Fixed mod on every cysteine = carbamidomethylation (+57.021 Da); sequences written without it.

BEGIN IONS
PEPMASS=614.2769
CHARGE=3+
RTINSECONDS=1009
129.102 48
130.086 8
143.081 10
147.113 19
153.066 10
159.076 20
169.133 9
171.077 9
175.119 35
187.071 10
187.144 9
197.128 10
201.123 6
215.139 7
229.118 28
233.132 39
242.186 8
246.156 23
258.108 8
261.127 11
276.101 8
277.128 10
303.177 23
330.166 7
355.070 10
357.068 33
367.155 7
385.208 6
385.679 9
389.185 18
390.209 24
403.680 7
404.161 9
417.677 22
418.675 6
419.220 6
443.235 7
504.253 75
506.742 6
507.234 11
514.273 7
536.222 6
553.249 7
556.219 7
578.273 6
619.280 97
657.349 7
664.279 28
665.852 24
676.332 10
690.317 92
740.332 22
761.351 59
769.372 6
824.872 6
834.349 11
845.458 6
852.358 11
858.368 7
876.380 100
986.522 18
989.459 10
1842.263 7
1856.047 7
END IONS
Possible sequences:
- M[Oxidation]IQM[Oxidation]QSTLDAADNSGAR (0.99)
Molecular formula: C71H121N23O30S2; Calculated mass: 1839.8091 Da; Explained intensity: 67%; Protein match: Large ribosomal subunit protein uL14 (rplN, B6EPT5); Protein positions: 1-17; Taxon: Aliivibrio salmonicida; Order not fixed by the main ion series: M1-I2, S6-T7
Matched peaks: int AA at 143.08, int DA-28 at 159.08, y1 at 175.12, int DA at 187.07, int TL-28 at 187.14, b2-64 at 197.13, int LD-28 at 201.12, int TL at 215.14, int LD at 229.12, a2 at 233.13, y2 at 246.16, int DAA at 258.11, b2 at 261.13, int QM[Oxidation] at 276.10, y3 at 303.18, int TLD at 330.17, b3 at 389.19, y4 at 390.21, int QM[Oxidation]Q at 404.16, y5 at 504.25, b4 at 536.22, y6 at 619.28, b5 at 664.28, y7 at 690.32, y8 at 761.35, b7-18 at 834.35, b7 at 852.36, y9-18 at 858.37, y9 at 876.38, y10 at 989.46

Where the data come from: Source organism: Aliivibrio salmonicida LFI1238. The sample: strain: LFI1238; medium: minimal medium with 1% beta-chitin as sole carbon source; time: mid-exponential phase. Cleaved with trypsin. Spectra were acquired by HCD fragmentation; the instrument was Q Exactive.